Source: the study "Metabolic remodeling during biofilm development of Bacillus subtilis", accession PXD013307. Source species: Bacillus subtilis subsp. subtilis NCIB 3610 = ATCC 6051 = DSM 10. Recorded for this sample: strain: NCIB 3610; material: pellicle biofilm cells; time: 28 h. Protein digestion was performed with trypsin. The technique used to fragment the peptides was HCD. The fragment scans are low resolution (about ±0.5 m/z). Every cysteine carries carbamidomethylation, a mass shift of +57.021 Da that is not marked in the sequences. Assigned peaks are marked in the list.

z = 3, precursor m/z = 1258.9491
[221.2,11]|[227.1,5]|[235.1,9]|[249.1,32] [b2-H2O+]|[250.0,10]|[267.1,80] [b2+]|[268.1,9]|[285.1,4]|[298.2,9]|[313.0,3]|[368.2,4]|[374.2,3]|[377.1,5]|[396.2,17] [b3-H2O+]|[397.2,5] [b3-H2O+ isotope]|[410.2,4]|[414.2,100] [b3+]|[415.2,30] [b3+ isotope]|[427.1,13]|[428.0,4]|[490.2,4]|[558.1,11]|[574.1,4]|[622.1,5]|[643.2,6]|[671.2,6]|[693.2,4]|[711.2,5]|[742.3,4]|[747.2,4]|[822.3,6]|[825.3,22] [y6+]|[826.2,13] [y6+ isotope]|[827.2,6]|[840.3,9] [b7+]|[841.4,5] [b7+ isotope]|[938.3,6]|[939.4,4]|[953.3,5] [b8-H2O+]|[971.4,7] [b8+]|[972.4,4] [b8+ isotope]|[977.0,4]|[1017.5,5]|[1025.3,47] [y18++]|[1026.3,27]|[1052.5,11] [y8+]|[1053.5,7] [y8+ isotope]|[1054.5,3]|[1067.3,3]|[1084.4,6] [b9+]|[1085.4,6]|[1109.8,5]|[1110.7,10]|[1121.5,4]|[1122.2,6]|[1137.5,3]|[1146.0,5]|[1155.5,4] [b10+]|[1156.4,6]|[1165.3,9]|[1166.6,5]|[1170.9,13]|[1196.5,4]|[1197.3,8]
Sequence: EHFPEAEMIAGTATAGIPHAALAADHLNLPMCYVR - 90%
Mods: only the fixed ones
Formula: C166H256N46O49S3
Explained intensity: 58%
Bonds covered: 9 of 34
Source protein: Orotate phosphoribosyltransferase (pyrE, P25972)
Residues: 66-100
Measured neutral mass: 3773.825 Da
Residues whose order the peaks leave open: E1-H2, P4-E7, G11-I17, P18-L27, N28-L29, P30-R35